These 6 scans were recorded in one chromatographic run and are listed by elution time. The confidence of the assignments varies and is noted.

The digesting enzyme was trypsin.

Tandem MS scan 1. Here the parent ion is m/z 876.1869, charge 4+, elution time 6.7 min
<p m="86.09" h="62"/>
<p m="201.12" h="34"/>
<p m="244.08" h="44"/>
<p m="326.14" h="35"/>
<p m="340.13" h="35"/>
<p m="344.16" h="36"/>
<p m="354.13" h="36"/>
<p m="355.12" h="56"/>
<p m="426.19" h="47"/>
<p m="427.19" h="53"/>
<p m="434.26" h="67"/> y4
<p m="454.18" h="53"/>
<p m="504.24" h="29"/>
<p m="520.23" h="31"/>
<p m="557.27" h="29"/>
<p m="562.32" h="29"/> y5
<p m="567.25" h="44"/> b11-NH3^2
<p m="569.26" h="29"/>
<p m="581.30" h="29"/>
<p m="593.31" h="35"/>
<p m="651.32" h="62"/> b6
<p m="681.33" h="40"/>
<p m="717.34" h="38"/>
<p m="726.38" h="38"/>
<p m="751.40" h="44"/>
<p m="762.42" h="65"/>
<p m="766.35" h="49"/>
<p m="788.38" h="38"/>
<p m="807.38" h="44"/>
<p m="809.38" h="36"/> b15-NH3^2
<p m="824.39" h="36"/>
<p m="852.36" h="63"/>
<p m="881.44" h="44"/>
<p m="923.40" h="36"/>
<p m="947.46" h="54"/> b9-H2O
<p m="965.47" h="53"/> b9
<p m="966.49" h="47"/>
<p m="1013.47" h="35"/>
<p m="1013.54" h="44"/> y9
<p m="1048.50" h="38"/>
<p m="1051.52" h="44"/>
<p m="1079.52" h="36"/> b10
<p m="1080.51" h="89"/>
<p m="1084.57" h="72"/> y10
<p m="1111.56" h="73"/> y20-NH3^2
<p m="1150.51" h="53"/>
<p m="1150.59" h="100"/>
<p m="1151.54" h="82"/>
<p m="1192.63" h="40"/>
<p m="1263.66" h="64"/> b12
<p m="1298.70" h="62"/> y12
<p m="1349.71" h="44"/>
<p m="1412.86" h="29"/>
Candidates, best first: {"GVEN(deam)IHNSINALQQDVQDNLTIANHSLQVSTK": "45%", "GVENIHN(deam)SINALQQDVQDNLTIANHSLQVSTK": "30%", "GVENIHNSINALQQDVQDNLTIANHSLQVSTK picked at isotope +1": "5%"}

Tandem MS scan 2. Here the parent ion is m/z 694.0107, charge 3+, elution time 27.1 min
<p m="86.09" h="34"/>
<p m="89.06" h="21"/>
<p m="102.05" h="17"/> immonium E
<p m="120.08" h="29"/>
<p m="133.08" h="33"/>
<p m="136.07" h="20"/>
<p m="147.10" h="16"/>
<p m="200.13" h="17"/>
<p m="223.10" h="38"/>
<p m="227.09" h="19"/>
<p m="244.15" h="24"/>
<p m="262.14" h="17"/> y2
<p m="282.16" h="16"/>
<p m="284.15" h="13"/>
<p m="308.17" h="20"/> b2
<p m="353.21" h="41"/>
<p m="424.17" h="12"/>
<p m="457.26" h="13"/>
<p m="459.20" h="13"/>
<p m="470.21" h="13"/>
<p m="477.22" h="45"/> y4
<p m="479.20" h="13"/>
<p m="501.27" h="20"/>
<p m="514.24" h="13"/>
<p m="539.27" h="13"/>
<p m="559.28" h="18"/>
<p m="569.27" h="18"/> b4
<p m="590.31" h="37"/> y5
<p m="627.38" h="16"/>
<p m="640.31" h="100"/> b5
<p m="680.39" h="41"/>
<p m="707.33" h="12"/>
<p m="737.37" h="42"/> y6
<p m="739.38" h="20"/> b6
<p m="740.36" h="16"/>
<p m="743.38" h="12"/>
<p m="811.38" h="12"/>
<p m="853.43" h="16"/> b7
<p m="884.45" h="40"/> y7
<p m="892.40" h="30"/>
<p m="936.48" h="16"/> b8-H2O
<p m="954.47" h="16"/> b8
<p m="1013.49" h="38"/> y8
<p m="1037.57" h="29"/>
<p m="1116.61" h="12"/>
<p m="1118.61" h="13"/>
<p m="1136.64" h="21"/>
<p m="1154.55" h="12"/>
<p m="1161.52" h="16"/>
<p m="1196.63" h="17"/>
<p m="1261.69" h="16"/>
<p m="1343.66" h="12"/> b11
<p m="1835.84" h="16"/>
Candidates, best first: {"IH(cam)FNAVNTLEFFLSQDK": "45%", "(cam)-IHFNAVNTLEFFLSQDK": "25%"}
The fragments leave the site open.

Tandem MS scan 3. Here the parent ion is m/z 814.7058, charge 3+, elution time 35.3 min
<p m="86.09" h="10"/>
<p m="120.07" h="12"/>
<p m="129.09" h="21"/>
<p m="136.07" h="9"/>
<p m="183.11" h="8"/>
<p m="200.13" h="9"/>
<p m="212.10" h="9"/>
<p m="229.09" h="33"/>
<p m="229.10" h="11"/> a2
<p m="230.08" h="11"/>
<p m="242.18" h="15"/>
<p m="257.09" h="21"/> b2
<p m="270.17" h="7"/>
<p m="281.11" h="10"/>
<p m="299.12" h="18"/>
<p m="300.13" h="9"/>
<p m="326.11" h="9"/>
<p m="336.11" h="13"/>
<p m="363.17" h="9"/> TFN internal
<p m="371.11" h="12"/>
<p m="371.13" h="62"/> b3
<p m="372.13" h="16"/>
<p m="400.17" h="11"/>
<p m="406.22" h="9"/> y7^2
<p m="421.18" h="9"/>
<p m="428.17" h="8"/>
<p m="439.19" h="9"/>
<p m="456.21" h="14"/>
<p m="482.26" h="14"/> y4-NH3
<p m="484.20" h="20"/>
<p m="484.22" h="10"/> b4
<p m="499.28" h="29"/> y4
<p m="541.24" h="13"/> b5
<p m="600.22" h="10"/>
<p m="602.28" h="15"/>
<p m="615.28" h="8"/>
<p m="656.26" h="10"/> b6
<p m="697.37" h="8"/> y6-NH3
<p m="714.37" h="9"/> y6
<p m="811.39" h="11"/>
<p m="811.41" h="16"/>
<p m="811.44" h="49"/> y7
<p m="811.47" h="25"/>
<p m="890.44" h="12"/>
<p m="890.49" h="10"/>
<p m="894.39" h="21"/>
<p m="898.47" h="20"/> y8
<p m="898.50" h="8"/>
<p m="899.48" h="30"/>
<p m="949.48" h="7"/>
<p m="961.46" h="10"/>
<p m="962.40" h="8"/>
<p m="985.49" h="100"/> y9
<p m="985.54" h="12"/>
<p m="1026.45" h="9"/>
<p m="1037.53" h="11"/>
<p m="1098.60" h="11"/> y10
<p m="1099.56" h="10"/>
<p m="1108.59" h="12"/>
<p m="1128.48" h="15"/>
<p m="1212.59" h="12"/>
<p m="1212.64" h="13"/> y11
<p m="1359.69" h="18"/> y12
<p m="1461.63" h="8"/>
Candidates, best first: {"C(pyrocam)LNIGDYYTFNLSSPNTPNLR": "75%"}

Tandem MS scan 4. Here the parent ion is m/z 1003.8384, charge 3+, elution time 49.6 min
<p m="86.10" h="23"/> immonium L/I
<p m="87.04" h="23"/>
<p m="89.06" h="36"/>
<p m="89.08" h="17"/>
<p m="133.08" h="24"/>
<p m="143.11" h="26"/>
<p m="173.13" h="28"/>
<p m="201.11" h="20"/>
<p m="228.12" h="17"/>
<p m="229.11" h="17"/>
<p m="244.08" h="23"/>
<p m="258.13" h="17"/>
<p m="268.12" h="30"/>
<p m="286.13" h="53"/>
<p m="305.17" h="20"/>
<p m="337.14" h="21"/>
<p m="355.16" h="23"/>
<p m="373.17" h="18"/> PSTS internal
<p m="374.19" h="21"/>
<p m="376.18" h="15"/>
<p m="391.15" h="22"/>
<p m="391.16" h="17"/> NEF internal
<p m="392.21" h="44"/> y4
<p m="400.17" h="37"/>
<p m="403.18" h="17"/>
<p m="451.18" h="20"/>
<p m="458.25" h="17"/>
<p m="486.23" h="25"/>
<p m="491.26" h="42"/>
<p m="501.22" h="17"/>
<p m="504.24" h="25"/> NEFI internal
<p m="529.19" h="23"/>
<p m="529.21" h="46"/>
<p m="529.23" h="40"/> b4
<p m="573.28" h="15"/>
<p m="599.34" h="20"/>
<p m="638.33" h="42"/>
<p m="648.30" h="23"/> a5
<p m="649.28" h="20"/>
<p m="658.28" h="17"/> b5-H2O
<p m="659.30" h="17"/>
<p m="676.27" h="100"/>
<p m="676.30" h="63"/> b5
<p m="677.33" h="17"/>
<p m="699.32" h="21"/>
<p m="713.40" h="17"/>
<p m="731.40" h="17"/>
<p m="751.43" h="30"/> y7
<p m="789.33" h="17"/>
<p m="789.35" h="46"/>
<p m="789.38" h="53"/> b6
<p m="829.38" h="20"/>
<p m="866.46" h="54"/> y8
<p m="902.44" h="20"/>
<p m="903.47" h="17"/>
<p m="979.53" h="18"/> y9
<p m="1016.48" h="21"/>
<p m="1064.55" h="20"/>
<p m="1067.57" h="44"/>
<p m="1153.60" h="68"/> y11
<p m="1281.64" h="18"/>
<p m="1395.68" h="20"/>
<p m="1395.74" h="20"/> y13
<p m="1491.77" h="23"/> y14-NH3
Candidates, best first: {"(cam)-IDNEFIINPSTSLLNQSSLDLFVSGTK": "30%"}

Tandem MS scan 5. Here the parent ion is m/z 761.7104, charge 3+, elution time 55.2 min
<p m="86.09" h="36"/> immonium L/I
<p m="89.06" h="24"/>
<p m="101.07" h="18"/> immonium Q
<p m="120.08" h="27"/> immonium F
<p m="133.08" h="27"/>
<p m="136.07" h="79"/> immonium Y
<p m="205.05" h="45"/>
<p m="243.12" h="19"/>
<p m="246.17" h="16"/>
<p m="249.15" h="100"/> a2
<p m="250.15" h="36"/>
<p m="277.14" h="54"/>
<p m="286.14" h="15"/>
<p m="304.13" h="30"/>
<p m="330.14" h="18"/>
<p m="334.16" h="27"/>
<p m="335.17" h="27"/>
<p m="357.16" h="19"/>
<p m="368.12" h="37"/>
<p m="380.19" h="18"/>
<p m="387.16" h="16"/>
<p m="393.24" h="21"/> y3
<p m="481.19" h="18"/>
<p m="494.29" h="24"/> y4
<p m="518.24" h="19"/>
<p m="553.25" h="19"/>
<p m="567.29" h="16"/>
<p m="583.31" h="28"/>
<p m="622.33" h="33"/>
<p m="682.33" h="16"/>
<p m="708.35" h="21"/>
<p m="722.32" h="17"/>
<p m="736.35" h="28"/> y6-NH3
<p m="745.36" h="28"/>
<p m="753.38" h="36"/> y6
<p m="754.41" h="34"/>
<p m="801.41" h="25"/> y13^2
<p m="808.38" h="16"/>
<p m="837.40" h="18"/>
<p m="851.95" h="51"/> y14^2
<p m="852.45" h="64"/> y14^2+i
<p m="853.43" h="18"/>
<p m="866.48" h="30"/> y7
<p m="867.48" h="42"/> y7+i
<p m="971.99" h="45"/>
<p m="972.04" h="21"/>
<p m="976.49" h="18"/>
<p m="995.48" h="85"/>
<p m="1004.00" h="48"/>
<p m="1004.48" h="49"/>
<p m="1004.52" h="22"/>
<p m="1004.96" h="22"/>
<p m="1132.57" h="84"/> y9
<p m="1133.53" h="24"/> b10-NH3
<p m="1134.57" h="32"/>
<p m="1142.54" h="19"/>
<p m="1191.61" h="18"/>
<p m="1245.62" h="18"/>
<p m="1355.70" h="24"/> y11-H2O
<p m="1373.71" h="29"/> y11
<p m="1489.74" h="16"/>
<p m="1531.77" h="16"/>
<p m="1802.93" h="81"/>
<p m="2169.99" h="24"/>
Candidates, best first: {"LYGM(ox)VTLDQIHEIMQTFVK picked at isotope +1": "60%", "LYGM(ox)VTLDQ(deam)IHEIMQTFVK": "10%"}
The 1 Da shift has two readings: isotope or deamidation.

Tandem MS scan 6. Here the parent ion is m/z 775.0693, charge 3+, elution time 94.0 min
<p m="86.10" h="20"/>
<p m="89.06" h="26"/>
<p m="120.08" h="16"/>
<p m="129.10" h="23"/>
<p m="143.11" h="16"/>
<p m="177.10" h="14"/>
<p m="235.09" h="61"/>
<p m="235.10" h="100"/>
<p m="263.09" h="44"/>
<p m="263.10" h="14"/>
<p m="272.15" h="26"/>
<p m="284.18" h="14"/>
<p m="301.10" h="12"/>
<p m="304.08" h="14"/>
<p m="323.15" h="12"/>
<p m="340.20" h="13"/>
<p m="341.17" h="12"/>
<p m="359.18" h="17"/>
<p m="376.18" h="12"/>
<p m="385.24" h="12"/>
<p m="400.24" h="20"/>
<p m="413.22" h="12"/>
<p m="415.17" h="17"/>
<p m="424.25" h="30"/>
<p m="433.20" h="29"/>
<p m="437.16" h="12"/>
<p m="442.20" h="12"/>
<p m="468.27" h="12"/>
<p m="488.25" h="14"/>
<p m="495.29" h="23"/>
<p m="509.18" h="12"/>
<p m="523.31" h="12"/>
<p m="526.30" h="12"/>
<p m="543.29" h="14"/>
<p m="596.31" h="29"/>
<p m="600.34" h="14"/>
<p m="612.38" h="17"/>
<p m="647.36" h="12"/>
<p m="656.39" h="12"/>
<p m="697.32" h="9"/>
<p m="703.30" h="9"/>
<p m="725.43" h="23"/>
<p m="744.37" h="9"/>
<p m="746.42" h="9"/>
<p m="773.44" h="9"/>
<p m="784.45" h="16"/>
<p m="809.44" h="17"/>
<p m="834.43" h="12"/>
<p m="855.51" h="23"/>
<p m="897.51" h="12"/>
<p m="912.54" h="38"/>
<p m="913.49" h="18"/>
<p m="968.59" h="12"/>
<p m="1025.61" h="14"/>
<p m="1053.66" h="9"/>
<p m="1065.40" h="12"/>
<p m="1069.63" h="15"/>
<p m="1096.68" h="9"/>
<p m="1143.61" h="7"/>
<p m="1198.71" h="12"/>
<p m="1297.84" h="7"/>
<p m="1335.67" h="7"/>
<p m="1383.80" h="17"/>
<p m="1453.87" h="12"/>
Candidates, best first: unknown